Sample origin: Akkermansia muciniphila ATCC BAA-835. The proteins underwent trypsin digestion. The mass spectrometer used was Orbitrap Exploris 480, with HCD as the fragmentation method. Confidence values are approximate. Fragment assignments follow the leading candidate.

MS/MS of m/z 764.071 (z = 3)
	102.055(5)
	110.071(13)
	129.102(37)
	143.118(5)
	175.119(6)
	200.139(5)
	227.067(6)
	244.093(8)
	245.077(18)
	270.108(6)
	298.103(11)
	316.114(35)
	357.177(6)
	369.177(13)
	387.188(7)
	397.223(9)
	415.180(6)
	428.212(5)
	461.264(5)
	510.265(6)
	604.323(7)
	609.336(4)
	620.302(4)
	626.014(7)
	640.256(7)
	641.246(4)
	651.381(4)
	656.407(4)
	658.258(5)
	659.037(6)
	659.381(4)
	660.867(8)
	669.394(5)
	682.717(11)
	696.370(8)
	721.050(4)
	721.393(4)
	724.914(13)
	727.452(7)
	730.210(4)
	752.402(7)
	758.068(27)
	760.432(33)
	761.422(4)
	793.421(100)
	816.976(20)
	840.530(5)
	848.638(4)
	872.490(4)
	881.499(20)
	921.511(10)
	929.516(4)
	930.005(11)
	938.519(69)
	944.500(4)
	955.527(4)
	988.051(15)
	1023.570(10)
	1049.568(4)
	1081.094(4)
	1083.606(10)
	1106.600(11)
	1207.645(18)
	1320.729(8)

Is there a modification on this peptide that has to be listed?
No reportable modification.

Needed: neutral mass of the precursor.
Result 2289.191 Da; calc: (m/z − 1.00728) × 3.

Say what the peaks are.
102.055 = a1; 175.119 = y1; 200.139 = int(AK); 227.067 = b2-H2O; 244.093 = int(NE); 245.077 = b2; 298.103 = b3-H2O; 316.114 = b3; 357.177 = int(NEI); 387.188 = a4; 415.180 = b4; 428.212 = int(NEIA); 461.264 = y8++; 510.265 = y4; 604.323 = y11++; 609.336 = y5; 640.256 = b6-H2O; 641.246 = b6-NH3; 659.037 = y18+++; 660.867 = y12++; 682.717 = y19+++; 696.370 = y6; 724.914 = y13++; 758.068 = precursor-H2O+++; 760.432 = y14++; 793.421 = y7; 816.976 = y15++; 872.490 = y16-H2O++; 881.499 = y16++; 921.511 = y8; 929.516 = y17-H2O++; 930.005 = y17-NH3++; 938.519 = y17++; 988.051 = y18++; 1023.570 = y19++; 1049.568 = y9; 1081.094 = y20++; 1106.600 = y10; 1207.645 = y11; 1320.729 = y12

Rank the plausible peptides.
  EDAVNEIAKITGQKPSVTYAR (confidence 0.99)